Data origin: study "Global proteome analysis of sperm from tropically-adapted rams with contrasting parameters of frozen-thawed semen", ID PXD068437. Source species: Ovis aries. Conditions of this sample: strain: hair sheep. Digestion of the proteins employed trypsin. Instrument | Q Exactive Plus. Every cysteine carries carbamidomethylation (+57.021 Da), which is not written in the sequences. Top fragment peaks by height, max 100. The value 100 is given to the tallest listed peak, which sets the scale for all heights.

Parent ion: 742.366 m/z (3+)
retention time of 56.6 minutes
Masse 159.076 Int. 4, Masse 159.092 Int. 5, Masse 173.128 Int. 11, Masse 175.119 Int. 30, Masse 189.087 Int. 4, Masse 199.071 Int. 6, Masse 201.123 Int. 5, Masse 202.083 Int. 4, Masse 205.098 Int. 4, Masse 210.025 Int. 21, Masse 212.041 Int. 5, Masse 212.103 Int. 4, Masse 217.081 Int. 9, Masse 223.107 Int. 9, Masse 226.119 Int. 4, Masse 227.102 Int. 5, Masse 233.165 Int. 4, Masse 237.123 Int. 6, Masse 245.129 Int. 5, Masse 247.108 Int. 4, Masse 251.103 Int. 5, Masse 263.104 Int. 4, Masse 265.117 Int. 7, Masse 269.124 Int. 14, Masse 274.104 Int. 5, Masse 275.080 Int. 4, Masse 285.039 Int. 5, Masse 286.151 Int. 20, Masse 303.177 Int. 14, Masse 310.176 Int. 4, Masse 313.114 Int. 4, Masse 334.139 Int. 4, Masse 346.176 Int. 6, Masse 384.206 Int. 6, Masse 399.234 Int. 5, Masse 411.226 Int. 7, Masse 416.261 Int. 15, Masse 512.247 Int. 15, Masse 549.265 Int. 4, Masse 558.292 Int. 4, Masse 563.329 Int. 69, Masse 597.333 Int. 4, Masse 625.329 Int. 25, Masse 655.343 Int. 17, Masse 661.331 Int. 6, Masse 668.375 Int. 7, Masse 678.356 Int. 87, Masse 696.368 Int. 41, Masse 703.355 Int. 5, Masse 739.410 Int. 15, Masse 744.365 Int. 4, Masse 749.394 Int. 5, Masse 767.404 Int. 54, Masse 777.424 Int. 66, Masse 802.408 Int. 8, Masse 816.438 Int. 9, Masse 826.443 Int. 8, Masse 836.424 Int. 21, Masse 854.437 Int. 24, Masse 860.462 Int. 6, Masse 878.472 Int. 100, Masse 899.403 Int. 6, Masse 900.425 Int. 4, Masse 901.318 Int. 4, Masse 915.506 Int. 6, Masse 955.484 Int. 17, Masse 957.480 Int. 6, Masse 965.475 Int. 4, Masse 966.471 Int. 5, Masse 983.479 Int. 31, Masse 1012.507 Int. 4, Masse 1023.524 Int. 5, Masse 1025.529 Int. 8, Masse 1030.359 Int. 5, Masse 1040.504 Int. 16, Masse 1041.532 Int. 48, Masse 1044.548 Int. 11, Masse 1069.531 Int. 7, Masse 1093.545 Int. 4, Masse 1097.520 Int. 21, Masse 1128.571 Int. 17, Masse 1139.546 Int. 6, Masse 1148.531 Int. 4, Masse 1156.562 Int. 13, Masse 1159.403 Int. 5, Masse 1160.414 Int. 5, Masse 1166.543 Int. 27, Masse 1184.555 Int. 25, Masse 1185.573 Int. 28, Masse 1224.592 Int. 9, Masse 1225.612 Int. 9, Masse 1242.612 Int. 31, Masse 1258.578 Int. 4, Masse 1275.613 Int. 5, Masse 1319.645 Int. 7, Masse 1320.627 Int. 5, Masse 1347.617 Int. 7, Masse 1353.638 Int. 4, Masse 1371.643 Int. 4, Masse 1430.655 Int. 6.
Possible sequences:
1. ERPELAASEGGSYTVDFLQR | 99%
Modified residues: none
Formula: C96H149N27O34
Bond coverage: 17 of 19
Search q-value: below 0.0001
Matched peaks: y1 +R 175.119; y2 +Q 303.177; y3 +L 416.261; y4 +F 563.329; y5 +D 678.356; y6 +V 777.424; y7 +T 878.472; y8 +Y 1041.532; y9 +S 1128.571; y11 +GG 1242.612; y12 +E 1371.643; b2 +ER 286.151; b4 +PE 512.247; b5 +L 625.329; b6 +A 696.368; b7 +A 767.404; b7^2 384.206; b8 +S 854.437; b9 +E 983.479; b10 +G 1040.504; b11 +G 1097.520; b11^2 549.265; b12 +S 1184.555; b13 +Y 1347.617; y3-NH3 399.234; y5-NH3 661.331; y7-H2O 860.462; y8-H2O 1023.524; y11-H2O 1224.592; y12-H2O 1353.638; b2-NH3 269.124; b7-H2O 749.394; b8-H2O 836.424; b9-H2O 965.475; b12-H2O 1166.543; b14-H2O 1430.655; a5 597.333; a6 668.375; a7 739.410; a8 826.443; a9 955.484; a10 1012.507; a11 1069.531; a12 1156.562; int. AS 159.076; int. TV-CO 173.128; int. SE-CO 189.087; int. SE-H2O 199.071; int. TV 201.123; int. GGS 202.083; int. SE 217.081; int. SY-CO 223.107; int. PE 227.102; int. YT-CO 237.123; int. YT-H2O 247.108; int. SY 251.103; int. DF 263.104; int. YT 265.117; int. SEG 274.104; int. PELA 411.226; b9-H2O isotope 966.471